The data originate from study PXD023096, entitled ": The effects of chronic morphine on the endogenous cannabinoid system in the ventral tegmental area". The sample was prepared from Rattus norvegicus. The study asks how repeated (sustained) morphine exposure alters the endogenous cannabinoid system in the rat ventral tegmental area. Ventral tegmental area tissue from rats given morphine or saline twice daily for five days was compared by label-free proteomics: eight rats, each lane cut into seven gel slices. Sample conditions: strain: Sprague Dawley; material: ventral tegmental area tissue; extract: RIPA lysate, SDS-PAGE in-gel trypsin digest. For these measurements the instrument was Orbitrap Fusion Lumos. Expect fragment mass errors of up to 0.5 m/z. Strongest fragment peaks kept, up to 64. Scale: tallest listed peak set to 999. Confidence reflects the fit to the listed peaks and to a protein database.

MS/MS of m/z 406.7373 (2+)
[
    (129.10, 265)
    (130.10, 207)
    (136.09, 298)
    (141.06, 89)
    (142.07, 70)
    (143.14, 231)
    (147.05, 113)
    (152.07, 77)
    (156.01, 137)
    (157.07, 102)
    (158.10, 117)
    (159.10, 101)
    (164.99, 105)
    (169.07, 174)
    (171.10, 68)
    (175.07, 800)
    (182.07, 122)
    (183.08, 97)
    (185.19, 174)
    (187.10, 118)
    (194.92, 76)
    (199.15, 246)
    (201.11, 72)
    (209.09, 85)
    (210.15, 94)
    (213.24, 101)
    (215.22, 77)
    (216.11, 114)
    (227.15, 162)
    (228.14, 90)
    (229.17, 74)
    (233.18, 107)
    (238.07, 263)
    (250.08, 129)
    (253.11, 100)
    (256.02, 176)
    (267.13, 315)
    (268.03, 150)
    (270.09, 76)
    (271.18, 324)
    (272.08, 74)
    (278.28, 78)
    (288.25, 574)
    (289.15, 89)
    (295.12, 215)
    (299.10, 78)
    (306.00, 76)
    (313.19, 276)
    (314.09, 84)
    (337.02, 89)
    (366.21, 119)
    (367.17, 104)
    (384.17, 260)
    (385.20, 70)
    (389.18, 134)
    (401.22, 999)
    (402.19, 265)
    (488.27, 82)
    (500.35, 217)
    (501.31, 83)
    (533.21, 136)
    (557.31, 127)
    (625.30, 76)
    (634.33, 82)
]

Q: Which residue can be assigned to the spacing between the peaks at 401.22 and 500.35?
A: The residue matching the gap of 99.13 is valine (V), residue mass 99.07.

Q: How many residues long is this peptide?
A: 8 amino acid residues.

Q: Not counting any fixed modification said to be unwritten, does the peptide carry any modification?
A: Yes - ammonia loss on the N-terminus.

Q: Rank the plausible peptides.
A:
* (-17.03)-QGSGVILR 99%

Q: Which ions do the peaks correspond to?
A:
m/z 141.06: a2
m/z 152.07: b2-NH3
m/z 158.10: y1-NH3
m/z 169.07: b2
m/z 175.07: y1
m/z 238.07: b3-H2O
m/z 256.02: b3
m/z 270.09: y2-H2O
m/z 271.18: y2-NH3
m/z 288.25: y2
m/z 295.12: b4-H2O
m/z 313.19: b4
m/z 401.22: y3
m/z 402.19: y3 13C
m/z 500.35: y4
m/z 501.31: y4 13C
m/z 557.31: y5

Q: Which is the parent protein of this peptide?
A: Adapter molecule crk (Crk, Q63768), residues 123 to 130.

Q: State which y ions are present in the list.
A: y1, y2, y3, y4 and y5.